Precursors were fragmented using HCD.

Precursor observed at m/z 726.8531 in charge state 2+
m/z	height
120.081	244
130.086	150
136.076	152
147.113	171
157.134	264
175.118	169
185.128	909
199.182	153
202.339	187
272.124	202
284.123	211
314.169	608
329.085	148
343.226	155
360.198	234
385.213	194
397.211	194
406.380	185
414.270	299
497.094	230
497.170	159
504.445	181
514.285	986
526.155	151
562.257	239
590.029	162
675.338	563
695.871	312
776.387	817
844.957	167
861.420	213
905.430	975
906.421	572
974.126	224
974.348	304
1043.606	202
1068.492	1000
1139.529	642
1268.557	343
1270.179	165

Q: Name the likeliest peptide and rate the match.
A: IAEAYETLSDANR, 0.99

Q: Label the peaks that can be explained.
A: 136.08 [imm Y]; 157.13 [a2]; 175.12 [y1]; 185.13 [b2]; 272.12 [internal AEA]; 314.17 [b3]; 360.20 [y3]; 562.26 [y5]; 675.34 [y6]; 776.39 [y7]; 905.43 [y8]; 1068.49 [y9]; 1139.53 [y10]

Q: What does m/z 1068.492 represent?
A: m/z 1068.492 represents y9, namely the last 9 residues (YETLSDANR), charge 1+.

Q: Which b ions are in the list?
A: b2 and b3.

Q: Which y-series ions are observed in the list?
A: y1, y3, y5, y6, y7, y8, y9 and y10.